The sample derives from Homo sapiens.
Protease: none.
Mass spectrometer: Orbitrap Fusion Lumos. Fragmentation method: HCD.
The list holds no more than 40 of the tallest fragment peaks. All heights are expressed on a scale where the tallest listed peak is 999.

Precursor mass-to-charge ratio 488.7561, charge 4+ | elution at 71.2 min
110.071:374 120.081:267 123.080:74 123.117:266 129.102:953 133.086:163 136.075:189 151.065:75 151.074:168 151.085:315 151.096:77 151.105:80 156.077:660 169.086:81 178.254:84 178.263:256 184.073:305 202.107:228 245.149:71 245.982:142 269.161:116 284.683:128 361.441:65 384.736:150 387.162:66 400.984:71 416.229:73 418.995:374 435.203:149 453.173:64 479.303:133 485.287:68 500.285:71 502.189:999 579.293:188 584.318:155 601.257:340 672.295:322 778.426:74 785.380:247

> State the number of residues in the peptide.
16 residues long.

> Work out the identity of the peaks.
156.077 y1
269.161 y2
416.229 y3
579.293 y4
778.426 y6
584.318 y9^2
387.162 b3
502.189 b4
601.257 b5
672.295 b6
785.380 b7
110.071 imm H
120.081 imm F
136.075 imm Y

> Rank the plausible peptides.
DRDDVALKNFAKYFLH
Estimated confidence: 99%

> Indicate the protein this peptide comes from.
Ferritin heavy chain (FTH1, P02794), residues 43 to 58.

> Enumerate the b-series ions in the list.
b3, b4, b5, b6 and b7.

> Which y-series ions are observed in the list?
y1, y2, y3, y4, y6 and y9.